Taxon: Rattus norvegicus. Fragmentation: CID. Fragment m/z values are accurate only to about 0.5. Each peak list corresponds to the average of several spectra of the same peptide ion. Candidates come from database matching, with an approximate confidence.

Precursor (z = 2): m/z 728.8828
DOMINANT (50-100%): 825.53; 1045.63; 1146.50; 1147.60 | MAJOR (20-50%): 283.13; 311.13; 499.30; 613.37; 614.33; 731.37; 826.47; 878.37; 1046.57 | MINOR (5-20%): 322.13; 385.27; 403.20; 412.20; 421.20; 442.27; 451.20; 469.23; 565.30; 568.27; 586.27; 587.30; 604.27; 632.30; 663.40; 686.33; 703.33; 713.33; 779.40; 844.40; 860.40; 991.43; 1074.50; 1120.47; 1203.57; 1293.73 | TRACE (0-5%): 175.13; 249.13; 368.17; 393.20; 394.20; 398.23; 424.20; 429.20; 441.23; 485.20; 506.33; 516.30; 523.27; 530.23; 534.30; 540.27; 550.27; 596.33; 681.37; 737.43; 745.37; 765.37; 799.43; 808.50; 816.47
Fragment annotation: 175.13 [y1], 385.27 [y3], 442.27 [y4], 499.30 [y5], 613.37 [y6], 825.53 [y8], 1045.63 [y10], 523.27 [y10²⁺], 1146.50 [y11], 1293.73 [y12], 311.13 [b2], 412.20 [b3], 469.23 [b4], 632.30 [b5], 731.37 [b6], 844.40 [b7], 368.17 [y3-NH3], 424.20 [y4-H2O], 596.33 [y6-NH3], 808.50 [y8-NH3], 394.20 [b3-H2O], 451.20 [b4-H2O], 614.33 [b5-H2O], 713.33 [b6-H2O], 283.13 [a2], 441.23 [a4], 604.27 [a5], 703.33 [a6], 816.47 [a7], 826.47 [y8+i], 1046.57 [y10+i], 1147.60 [y11+i]
Candidate sequences:
1) YFTGYVINGGPIR	0.99
PTMs: none
Calculated monoisotopic mass: 1455.7510 Da
Matched intensity: 78%
Bonds covered: 11 of 12